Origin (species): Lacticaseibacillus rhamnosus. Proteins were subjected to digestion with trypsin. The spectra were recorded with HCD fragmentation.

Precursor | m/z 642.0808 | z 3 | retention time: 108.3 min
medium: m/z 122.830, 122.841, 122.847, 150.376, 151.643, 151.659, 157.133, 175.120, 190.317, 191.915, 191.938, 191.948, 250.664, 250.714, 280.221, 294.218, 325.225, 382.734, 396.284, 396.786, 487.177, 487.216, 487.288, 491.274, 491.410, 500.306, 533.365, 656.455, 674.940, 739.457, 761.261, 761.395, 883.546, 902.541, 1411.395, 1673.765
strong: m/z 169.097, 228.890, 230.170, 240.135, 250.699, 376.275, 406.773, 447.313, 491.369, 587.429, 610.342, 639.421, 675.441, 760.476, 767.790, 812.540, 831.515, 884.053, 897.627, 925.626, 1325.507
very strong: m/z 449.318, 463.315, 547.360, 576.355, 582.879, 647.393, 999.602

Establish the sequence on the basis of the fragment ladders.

From precursor m/z 642.0808 and charge 3+, the neutral mass comes to 1923.221 Da.

Beginning at water plus a proton (19.018), read the y ions from the C-terminus:
y1 376.275: +357.257 = K(+229.16)
y2 447.313: +71.038 = A
y3 576.355: +129.042 = E
y4 647.393: +71.038 = A
y5 760.476: +113.083 = L/I
y6 831.515: +71.039 = A
y8 999.602: +168.087 = maybe A + P; order not shown
Remaining mass between the last y ion and MH+: 924.63 = a gap, not read here

b series, read from the N-terminus, beginning at a proton (1.007):
b1 587.429: +586.422 = K(+229.16) with the terminal +229.16
b? 812.540: +225.111 = maybe P + Q; order not shown
b? 925.626: +113.086 = L/I

What the steps support is [TMT6plex]-K[TMT6plex][gap 225.111]L[gap 168.087]ALAEAK[TMT6plex]; they leave the rest open. Any L could be I.

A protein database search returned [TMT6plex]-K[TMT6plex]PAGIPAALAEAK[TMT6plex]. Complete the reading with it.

225.111 = PAG (calculated 225.111)
168.087 = PA (calculated 168.090)
The whole peptide comes to 1923.213 Da, against 1923.221 measured.

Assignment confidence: confident, 99%
Fragment matches: 376.275 [y1], 447.313 [y2], 576.355 [y3], 647.393 [y4], 760.476 [y5], 831.515 [y6], 999.602 [y8], 500.306 [y8²⁺], 587.429 [b1], 294.218 [b1²⁺], 812.540 [b4], 406.773 [b4²⁺], 925.626 [b5], 463.315 [b5²⁺], 547.360 [b7²⁺], 582.879 [b8²⁺], 639.421 [b9²⁺], 674.940 [b10²⁺], 739.457 [b11²⁺], 897.627 [a5], 169.097 [int. PA], 240.135 [int. PAA], 230.170 [tag ion], 675.441 [b10²⁺+i]